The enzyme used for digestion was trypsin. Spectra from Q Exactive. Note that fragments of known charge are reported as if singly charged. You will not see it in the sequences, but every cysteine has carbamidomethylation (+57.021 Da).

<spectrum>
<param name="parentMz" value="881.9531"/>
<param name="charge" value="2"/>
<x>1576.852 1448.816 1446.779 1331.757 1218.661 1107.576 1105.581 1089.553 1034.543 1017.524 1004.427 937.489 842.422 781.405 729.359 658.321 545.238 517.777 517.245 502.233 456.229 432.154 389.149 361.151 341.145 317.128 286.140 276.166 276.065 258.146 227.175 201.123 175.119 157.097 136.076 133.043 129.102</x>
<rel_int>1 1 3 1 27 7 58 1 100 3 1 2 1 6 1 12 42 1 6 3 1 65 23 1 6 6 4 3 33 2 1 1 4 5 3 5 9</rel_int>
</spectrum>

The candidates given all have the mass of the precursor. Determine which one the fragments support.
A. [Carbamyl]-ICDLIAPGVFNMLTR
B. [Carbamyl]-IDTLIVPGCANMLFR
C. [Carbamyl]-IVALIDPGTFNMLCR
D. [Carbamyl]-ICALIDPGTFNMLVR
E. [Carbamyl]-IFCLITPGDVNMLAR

A ([Carbamyl]-ICDLIAPGVFNMLTR). Matches among the b and y ions: 16 for A, 2 for B, 2 for C, 8 for D and 2 for E.

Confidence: strong
Assignments: 129.102 a1, 133.043 imm(C(cam)), 157.097 b1, 175.119 y1, 227.175 internal LI, 276.065 internal CD, 276.166 y2, 317.128 b2, 389.149 internal CDL, 432.154 b3, 502.233 internal CDLI, 517.245 a4, 517.777 y9 2+, 545.238 b4, 658.321 b5, 729.359 b6, 781.405 y6, 937.489 y8, 1017.524 y9-NH3, 1034.543 y9, 1105.581 y10, 1218.661 y11, 1331.757 y12, 1446.779 y13